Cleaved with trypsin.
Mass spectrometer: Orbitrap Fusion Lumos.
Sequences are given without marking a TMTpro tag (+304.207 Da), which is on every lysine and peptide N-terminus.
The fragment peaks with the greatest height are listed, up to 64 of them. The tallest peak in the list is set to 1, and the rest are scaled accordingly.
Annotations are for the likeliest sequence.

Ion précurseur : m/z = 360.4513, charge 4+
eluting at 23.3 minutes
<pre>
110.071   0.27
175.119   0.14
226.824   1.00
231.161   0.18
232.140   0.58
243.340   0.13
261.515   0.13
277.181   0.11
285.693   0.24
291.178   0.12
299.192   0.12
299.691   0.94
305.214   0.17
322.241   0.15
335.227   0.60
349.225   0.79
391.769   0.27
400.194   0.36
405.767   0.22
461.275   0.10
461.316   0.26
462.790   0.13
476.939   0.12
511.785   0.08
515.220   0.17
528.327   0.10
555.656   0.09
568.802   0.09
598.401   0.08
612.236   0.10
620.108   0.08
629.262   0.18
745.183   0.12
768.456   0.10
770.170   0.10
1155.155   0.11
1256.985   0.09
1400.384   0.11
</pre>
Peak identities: y1 175.119, y2 232.140, y4 400.194, y5 515.220, y6 629.262, b1 461.316, b1^2 231.161, b2^2 299.691, b3^2 349.225, b4^2 405.767, b5^2 462.790, y6-NH3 612.236, b2-NH3^2 291.178, b6-NH3^2 511.785, H immonium 110.071, whole tag 305.214
Candidates, best first:
1) RHVLNDN(-nh3)AGR - 75%
Measured neutral mass: 1437.776 Da